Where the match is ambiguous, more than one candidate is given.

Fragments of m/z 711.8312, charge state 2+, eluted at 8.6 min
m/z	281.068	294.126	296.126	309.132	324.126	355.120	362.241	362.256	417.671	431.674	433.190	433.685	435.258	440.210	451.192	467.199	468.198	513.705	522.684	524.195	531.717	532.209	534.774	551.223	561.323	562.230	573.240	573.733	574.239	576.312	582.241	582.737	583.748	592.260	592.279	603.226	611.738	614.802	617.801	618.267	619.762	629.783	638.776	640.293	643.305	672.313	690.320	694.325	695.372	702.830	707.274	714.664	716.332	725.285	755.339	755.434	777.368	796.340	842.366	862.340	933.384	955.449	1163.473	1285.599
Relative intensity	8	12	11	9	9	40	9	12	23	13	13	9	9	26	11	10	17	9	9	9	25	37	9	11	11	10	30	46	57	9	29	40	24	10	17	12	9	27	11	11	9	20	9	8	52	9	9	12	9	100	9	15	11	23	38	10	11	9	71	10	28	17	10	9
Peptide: [Glu->pyro-Glu]-EQDLLSHEQEGR
Posterior probability: 0.35
Next best: something else (prob. 0.65)
Precursor neutral mass: 1421.648 Da
Ion assignments: 618.267 = y5; 755.339 = y6; 842.366 = y7; 955.449 = y8; 534.774 = y9^2+; 592.279 = y10^2+; 355.120 = b3; 468.198 = b4; 440.210 = a4; 702.830 = precursor-H2O^2+

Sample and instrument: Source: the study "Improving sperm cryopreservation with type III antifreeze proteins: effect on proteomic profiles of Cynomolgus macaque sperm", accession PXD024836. Recorded for this sample: organism: Macaca fascicularis; material: sperm. The peptides result from digestion with trypsin. Acquisition instrument: timsTOF Pro.